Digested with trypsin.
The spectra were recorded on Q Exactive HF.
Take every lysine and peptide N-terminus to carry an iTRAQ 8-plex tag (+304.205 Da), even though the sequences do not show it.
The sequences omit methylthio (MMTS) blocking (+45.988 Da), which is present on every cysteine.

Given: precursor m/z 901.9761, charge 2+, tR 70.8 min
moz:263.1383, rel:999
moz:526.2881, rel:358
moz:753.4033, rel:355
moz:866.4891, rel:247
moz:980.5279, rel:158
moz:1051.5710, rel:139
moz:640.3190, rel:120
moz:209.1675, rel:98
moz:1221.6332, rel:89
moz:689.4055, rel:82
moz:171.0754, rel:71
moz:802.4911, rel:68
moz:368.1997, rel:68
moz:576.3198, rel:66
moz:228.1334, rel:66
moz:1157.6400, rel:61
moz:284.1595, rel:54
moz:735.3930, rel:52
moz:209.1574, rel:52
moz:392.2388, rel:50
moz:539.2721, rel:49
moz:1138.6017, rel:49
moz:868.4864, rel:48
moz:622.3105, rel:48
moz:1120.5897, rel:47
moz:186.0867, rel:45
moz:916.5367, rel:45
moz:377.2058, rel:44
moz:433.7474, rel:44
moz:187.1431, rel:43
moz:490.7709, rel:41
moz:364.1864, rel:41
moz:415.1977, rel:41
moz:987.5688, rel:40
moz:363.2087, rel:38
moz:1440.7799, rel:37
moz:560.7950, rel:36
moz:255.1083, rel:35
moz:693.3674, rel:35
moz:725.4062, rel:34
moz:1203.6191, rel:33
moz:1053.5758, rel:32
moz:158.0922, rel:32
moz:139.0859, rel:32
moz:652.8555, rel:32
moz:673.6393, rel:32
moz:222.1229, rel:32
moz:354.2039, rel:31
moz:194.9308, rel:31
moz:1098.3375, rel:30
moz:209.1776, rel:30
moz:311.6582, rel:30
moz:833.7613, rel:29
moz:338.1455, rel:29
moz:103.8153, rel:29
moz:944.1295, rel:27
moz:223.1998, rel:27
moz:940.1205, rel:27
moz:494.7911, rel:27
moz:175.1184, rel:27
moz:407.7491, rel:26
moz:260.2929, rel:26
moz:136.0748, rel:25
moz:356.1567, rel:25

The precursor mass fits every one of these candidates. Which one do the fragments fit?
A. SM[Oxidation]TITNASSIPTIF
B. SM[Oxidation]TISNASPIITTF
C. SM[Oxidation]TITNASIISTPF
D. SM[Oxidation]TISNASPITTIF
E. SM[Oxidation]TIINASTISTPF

E, which is SM[Oxidation]TIINASTISTPF. Number of matched b and y ions: 4 for A, 4 for B, 6 for C, 4 for D and 10 for E.

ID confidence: 0.99
Annotation: {"158.0922": "internal NA-CO", "186.0867": "internal NA", "228.1334": "internal IN", "263.1383": "y2", "364.1864": "y3", "392.2388": "b1", "539.2721": "b2", "576.3198": "b3-CH4SO", "622.3105": "b3-H2O", "640.3190": "b3", "689.4055": "b4-CH4SO", "725.4062": "a4", "735.3930": "b4-H2O", "753.4033": "b4", "802.4911": "b5-CH4SO", "866.4891": "b5", "916.5367": "b6-CH4SO", "980.5279": "b6", "987.5688": "b7-CH4SO", "1051.5710": "b7", "1120.5897": "b8-H2O", "1138.6017": "b8", "1221.6332": "b9-H2O"}